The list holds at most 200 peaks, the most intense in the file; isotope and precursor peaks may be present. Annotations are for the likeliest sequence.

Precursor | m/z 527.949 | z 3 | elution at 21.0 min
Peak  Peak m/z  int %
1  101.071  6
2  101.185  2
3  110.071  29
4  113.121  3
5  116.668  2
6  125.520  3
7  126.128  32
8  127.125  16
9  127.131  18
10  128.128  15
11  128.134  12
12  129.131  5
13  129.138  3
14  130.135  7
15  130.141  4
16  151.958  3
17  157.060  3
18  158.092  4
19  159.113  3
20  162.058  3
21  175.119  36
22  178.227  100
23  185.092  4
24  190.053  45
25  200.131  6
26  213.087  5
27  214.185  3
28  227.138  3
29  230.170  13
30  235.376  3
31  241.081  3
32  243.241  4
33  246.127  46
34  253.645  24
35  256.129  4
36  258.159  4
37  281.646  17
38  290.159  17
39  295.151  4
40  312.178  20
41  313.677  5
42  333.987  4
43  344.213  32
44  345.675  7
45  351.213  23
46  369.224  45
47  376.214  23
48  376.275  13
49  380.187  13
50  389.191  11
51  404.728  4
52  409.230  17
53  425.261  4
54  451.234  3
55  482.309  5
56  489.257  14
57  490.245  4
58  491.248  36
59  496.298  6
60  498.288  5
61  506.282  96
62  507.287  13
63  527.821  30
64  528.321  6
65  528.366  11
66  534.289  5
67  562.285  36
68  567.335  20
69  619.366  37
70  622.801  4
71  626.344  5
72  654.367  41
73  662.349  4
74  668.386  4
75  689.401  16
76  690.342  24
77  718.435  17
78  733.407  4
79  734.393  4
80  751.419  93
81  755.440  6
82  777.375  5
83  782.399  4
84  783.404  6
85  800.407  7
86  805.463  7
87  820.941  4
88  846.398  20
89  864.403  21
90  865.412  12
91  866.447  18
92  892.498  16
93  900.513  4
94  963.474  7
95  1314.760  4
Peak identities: 312.178 y(2), 409.230 y(3), 506.282 y(4), 253.645 y(4)^2, 619.366 y(5), 718.435 y(6), 805.463 y(7), 892.498 y(8), 344.213 b(1), 491.248 b(2), 562.285 b(3), 690.342 b(4), 777.375 b(5), 864.403 b(6), 963.474 b(7), 295.151 y(2)-NH3, 489.257 y(4)-NH3, 498.288 b(3)-CH4SO, 626.344 b(4)-CH4SO, 800.407 b(6)-CH4SO, 846.398 b(6)-H2O, 534.289 a(3), 662.349 a(4), 351.213 internal PPR, 101.071 immonium Q, 110.071 immonium H, 230.170 whole tag, 126.128 reporter ion, 127.125 reporter ion, 127.131 reporter ion, 128.128 reporter ion, 128.134 reporter ion, 129.131 reporter ion, 129.138 reporter ion, 130.135 reporter ion, 130.141 reporter ion, 507.287 y(4) M+1, 865.412 b(6) M+1
Best hit: (tmt)-NM(ox)AQSSVLPPRH (99%)
Mods: a TMT 6/10/11-plex tag on the N-terminus and oxidation on M2
Calculated mass: 1580.8296 Da
Protein match: S-methyl-5'-thioadenosine phosphorylase (Mtap, A0A0G2K583)
Residues: 272-283
Residues the ladder does not order: R11-H12

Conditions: Taxonomy: Rattus norvegicus. Protease: trypsin. The instrument was Q Exactive, and the fragmentation method was HCD.